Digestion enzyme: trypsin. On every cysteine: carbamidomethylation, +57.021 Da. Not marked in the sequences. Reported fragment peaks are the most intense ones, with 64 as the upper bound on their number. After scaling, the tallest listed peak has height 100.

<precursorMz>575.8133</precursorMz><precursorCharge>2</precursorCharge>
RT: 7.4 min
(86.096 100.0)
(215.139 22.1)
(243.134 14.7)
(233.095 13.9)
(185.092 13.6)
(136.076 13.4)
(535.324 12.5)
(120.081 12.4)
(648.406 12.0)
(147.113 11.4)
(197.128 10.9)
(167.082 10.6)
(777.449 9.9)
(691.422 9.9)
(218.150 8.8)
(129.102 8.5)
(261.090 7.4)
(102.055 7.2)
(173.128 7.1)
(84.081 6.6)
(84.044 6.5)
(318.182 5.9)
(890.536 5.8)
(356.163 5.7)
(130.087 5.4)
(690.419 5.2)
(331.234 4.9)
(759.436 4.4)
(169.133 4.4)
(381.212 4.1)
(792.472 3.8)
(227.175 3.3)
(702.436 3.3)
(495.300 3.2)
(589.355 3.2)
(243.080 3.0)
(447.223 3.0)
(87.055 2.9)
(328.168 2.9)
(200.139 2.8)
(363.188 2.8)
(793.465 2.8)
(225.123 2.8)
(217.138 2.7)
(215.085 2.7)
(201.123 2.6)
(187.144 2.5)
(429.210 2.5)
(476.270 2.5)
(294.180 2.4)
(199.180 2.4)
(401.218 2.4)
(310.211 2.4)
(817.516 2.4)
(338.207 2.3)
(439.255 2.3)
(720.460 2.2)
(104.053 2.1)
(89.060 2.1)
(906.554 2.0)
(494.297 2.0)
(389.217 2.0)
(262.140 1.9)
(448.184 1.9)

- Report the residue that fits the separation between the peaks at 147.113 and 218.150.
  Taking the difference yields 71.037, in agreement with alanine (A), residue mass 71.037.

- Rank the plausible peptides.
  1. EMIELGFIAK | firm

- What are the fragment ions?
  84.044 -> Imm-E-H2O, 84.081 -> Imm-K-NH3, 86.096 -> Imm-L/I, 102.055 -> a1, 104.053 -> Imm-M, 120.081 -> Imm-F, 129.102 -> y1-H2O, 130.087 -> y1-NH3, 147.113 -> y1, 200.139 -> y2-H2O, 201.123 -> y2-NH3, 215.139 -> IE-CO internal, 218.150 -> y2, 225.123 -> IE-H2O internal, 233.095 -> a2, 243.080 -> b2-H2O, 243.134 -> IE internal, 261.090 -> b2, 318.182 -> LGF internal, 331.234 -> y3, 356.163 -> b3-H2O, 389.217 -> GFIA internal, 447.223 -> ELGF internal, 535.324 -> y5, 648.406 -> y6, 759.436 -> y7-H2O, 777.449 -> y7, 890.536 -> y8

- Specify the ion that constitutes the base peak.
  m/z 86.096, ion Imm-L/I, the immonium ion of leucine or isoleucine.

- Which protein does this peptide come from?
  Arginine decarboxylase (AM496_03255, A0ABD4B6K2, Helicobacter pylori), residues 141 to 150 (other genes whose proteins hold it: 19).

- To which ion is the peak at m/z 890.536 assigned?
  m/z 890.536 represents y8, namely the last 8 residues (IELGFIAK), charge 1+.